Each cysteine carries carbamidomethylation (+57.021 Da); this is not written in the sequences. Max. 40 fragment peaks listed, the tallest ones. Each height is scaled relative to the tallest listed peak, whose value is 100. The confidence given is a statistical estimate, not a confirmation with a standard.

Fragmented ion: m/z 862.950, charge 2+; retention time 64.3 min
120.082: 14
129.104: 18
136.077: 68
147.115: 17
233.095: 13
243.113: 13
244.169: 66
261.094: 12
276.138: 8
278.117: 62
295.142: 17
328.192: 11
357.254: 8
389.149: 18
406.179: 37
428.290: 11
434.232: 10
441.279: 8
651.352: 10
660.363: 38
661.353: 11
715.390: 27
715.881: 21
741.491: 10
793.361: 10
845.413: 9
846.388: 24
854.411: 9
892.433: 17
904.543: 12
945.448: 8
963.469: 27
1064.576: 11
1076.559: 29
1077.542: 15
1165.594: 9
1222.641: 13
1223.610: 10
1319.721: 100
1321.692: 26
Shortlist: {"YNQPGTCYTLVALPK": 0.99}
Modifications: only the fixed ones | Formula: C78H121N19O23S | Matched intensity: 67% | Source protein: Coatomer subunit gamma-1 (COPG1, Q9Y678) | Organism: Homo sapiens
Ion assignments:
129.10,y1-18
136.08,immonium Y
147.12,y1
243.11,internal NQ
244.17,y2
261.09,b2-17
278.12,b2
357.25,y3
389.15,b3-17
406.18,b3
428.29,y4
651.35,y12-18(2+)
660.36,y12(2+)
715.39,y13-18(2+)
715.88,y13-17(2+)
741.49,y7
904.54,y8
1064.58,y9
1222.64,y11
1319.72,y12

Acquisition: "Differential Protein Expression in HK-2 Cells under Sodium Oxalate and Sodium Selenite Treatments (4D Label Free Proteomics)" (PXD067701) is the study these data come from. The sample analysed here came from Homo sapiens. Cleaved with trypsin. Which instrument and fragmentation? Q Exactive and HCD.